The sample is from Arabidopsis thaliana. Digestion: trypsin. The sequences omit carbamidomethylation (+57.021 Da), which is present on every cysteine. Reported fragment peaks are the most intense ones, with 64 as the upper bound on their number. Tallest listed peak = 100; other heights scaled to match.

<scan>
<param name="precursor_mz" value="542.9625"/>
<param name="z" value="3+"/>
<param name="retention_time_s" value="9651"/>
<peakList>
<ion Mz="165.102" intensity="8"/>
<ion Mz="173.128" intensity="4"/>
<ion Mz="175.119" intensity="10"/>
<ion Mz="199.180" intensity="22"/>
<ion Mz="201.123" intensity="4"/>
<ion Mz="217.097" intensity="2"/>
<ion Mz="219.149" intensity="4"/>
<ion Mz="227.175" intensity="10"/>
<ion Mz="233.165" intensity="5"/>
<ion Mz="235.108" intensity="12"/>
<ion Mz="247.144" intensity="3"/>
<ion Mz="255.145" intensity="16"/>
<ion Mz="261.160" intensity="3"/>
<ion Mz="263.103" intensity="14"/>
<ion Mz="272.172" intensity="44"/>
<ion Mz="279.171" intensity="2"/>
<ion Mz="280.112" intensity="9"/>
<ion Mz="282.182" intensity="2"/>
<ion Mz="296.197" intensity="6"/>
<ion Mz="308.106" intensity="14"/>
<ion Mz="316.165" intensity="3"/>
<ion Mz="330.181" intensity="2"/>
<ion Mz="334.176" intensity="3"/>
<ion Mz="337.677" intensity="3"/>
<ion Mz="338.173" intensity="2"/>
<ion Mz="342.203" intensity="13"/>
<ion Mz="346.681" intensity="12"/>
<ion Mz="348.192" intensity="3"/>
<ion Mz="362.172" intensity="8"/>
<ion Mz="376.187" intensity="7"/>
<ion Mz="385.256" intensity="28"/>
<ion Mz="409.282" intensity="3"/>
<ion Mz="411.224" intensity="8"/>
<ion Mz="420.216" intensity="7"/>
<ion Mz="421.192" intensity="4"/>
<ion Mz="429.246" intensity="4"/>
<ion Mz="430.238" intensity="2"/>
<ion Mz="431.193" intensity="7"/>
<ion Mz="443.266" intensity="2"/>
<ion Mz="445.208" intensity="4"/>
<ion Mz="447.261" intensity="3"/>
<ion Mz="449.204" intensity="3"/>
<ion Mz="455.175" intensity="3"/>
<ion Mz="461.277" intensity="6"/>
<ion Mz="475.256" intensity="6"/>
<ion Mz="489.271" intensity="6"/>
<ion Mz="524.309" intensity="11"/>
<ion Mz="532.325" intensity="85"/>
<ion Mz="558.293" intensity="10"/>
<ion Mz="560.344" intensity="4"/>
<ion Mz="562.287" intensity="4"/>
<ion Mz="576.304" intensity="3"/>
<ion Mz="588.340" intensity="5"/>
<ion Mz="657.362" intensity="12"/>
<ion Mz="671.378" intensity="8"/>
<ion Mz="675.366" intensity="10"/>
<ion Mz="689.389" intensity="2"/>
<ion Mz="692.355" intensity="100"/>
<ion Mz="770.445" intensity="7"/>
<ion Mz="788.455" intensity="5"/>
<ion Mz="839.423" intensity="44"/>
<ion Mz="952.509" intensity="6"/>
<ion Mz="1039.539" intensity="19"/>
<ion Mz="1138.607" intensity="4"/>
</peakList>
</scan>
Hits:
- LLDFVSLFCFIPR (99%)
Modified residues: only the fixed ones
Chemical formula: C79H119N17O18S
Precursor error: +1.0 ppm
Intensity explained: 86%
Bonds covered: 11 of 12
Species: Arabidopsis thaliana
Neutral mass: 1625.866 Da
Residues whose order the peaks leave open: none
Fragment matches:
y1	175.119
y2	272.172
y3	385.256
y4	532.325
y5	692.355
y5++	346.681
y6	839.423
y6++	420.216
y7	952.509
y8	1039.539
y9	1138.607
b2	227.175
b3	342.203
b4	489.271
b5	588.340
b6	675.366
b7	788.455
y2-NH3	255.145
b6-H2O	657.362
b7-H2O	770.445
a2	199.180
a4	461.277
a5	560.344
int. SL-CO	173.128
int. SL	201.123
int. FV-CO	219.149
int. LF-CO	233.165
int. DF-CO	235.108
int. FV	247.144
int. LF	261.160
int. DF	263.103
int. FC-CO	280.112
int. FC	308.106
int. FVS-H2O	316.165
int. SLF-H2O	330.181
int. FVS	334.176
int. SLF	348.192
int. DFV	362.172
int. LDF	376.187
int. LFC	421.192
int. FVSL	447.261
int. DFVS	449.204
int. FCF	455.175
int. LDFV	475.256